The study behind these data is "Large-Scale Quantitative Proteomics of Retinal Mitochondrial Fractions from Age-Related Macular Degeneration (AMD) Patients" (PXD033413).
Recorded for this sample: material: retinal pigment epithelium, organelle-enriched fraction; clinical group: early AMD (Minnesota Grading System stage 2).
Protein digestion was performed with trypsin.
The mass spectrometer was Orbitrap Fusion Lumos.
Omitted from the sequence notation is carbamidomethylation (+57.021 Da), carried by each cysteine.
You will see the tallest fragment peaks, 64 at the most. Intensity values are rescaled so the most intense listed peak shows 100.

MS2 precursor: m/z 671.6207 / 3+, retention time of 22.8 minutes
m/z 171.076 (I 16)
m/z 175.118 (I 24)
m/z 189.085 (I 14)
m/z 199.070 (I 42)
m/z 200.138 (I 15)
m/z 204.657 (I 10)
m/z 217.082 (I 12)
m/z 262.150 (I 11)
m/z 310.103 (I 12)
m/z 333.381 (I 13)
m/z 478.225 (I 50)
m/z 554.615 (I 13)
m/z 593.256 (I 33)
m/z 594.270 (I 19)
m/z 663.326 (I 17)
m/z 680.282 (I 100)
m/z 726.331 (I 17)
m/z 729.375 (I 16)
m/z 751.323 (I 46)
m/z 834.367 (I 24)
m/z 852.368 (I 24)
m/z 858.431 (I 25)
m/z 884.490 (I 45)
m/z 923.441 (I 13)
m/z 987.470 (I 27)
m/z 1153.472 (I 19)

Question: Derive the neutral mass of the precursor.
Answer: From (m/z − 1.00728) × 3 we get 2011.840 Da.

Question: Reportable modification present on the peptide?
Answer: The answer is no.

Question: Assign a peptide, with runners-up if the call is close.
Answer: ESESEAKVDGETASDSESR (confidence 99%)

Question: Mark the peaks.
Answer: 680.282 y6+ | 478.225 y4+ | 751.323 y7+ | 199.070 b2-H2O+ | 593.256 y5+ | 834.367 y16++ | 852.368 y8+ | 175.118 y1+ | 726.331 y14++ | 200.138 internal AK | 189.085 a2+ | 217.082 b2+ | 262.150 y2+

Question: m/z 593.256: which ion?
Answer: The signal at m/z 593.256 corresponds to y5+, namely the last 5 residues (DSESR), charge 1+.

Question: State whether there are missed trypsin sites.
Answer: 1: after K7.

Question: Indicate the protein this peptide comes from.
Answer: Phosphatidate cytidylyltransferase 2 (CDS2, O95674), residues 20 to 38.